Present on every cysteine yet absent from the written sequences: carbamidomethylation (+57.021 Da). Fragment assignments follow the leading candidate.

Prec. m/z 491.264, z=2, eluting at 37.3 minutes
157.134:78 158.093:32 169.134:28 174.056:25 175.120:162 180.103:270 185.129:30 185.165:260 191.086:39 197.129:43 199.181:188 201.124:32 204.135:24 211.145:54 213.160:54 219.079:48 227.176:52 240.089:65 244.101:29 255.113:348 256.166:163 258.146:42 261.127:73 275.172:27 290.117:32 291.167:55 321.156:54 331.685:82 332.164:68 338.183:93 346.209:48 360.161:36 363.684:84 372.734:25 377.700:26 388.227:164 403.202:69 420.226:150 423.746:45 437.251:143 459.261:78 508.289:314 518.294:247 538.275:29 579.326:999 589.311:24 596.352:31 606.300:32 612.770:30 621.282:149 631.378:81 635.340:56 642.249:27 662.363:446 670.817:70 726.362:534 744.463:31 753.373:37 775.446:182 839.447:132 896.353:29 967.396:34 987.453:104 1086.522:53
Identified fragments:
m/z 157.134: int. AL-CO
m/z 158.093: y1-NH3
m/z 175.120: y1
m/z 185.129: int. AL
m/z 191.086: int. M[+15.9949]A-CO
m/z 219.079: int. M[+15.9949]A
m/z 256.166: b3
m/z 261.127: int. LM[+15.9949]
m/z 290.117: int. M[+15.9949]AA
m/z 321.156: y2-NH3
m/z 331.685: y6-CH4SO++
m/z 332.164: int. ALM[+15.9949]
m/z 338.183: y2
m/z 363.684: y6++
m/z 388.227: y7-CH4SO++
m/z 403.202: b4
m/z 420.226: y7++
m/z 437.251: y3
m/z 459.261: precursor-CH4SO++
m/z 508.289: y4
m/z 579.326: y5
m/z 662.363: y6-CH4SO
m/z 726.362: y6
m/z 775.446: y7-CH4SO
m/z 839.447: y7
Peptide candidates:
- AALM[+15.9949]AAVYR 99%
Modified residues: oxidation on M4; Elemental formula: C43H72N12O12S; Explained intensity: 60%; Backbone bonds with an ion: 7 of 8; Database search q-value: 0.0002

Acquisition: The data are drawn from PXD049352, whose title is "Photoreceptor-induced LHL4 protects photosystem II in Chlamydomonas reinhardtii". Origin (species): Chlamydomonas reinhardtii. Mildly lysed cells crosslinked with DMTMM, thylakoids purified and separated by BN-PAGE; LHL4 bands excised, re-crosslinked, in-gel digested; 180 min LC gradient, Orbitrap Exploris 480, stepped HCD, charge 3-8. Protein digestion was performed with trypsin. Acquired on Orbitrap Exploris 480.